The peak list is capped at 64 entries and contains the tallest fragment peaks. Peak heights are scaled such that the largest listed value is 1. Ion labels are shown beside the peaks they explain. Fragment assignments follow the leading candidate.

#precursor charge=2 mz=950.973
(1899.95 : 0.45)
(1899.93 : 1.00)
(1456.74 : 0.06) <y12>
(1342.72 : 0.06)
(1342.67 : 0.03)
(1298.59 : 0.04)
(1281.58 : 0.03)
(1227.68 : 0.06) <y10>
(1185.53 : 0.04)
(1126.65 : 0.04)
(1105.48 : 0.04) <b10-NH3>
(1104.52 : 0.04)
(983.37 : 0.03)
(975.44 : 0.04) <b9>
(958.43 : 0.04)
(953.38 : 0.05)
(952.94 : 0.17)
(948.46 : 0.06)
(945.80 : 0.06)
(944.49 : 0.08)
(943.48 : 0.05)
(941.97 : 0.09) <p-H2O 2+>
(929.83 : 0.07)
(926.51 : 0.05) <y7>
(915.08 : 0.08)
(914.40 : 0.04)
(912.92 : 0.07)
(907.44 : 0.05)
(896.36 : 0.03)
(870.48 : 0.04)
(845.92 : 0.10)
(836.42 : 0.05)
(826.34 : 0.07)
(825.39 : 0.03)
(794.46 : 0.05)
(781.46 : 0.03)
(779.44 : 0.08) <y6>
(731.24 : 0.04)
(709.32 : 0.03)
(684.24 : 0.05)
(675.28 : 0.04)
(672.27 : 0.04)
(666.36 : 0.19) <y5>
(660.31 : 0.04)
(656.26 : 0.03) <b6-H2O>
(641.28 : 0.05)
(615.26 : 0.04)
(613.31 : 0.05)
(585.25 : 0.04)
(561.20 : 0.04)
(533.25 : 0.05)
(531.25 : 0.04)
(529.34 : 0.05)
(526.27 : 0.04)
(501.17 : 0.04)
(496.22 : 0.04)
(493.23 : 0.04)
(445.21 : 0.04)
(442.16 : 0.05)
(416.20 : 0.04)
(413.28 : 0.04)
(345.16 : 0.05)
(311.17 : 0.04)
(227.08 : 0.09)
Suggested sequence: SQTQNDTSIFINYITR
Estimated probability: 90%
Modified residues: none; Calculated mass: 1899.9327 Da; Explained intensity: 14%; Bonds covered: 5 of 15; From protein: Fic family protein (SAMN05444388_104133, A0A1M5MDC4); Location: 305-320; Measured neutral mass: 1899.931 Da; Order not shown by the fragments: S1-Q4, N5-D6, T7-I9, N12-R16

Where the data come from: Organism: Flavobacterium johnsoniae. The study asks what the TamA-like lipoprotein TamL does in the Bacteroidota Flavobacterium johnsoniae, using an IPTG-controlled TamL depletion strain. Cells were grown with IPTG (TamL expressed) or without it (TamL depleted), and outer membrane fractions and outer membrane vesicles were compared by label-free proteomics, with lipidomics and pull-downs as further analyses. Recorded for this sample: medium: CYE medium. Proteins were subjected to digestion with trypsin. The experiment used timsTOF Pro as its mass spectrometer.